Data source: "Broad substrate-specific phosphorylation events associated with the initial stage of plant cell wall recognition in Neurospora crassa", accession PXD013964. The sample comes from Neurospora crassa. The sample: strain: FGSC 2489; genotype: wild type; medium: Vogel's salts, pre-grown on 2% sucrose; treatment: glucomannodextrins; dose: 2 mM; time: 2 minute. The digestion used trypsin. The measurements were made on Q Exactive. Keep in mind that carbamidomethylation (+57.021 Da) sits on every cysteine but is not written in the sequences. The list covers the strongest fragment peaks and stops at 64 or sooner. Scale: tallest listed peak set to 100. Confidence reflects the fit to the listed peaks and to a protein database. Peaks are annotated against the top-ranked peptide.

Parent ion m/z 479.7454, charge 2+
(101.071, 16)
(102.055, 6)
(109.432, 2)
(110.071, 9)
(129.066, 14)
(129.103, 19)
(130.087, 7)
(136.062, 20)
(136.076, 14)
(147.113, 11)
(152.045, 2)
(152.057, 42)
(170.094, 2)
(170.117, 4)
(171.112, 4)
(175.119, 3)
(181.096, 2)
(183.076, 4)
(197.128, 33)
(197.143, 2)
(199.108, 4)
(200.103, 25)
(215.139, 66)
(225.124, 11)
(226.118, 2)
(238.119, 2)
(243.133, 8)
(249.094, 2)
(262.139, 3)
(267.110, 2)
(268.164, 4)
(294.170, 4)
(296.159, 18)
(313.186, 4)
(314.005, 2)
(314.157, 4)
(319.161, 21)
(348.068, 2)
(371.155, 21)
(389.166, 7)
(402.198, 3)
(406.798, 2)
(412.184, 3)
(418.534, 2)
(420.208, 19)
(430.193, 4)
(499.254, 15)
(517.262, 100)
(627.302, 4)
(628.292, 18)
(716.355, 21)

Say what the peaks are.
[(101.071, "imm. Q"), (102.055, "a1"), (129.103, "y1-H2O"), (130.087, "y1-NH3"), (147.113, "y1"), (171.112, "int(PT-CO)"), (181.096, "int(PT-H2O)"), (199.108, "int(PT)"), (200.103, "int(AQ)"), (215.139, "a2"), (225.124, "b2-H2O"), (226.118, "int(QP)"), (243.133, "b2"), (262.139, "y2"), (296.159, "b3-H2O"), (313.186, "int(IAQ)"), (314.157, "y6-H2O^2"), (319.161, "y3"), (371.155, "int(PTGD)"), (402.198, "y4-H2O"), (420.208, "y4"), (499.254, "y5-H2O"), (517.262, "y5"), (627.302, "y6-H2O"), (628.292, "y6-NH3"), (716.355, "y7")]

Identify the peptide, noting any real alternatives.
EIAQPTGDK (almost certain, 99%)

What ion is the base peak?
m/z 517.262 is y5: the last 5 residues (PTGDK), charge 1+.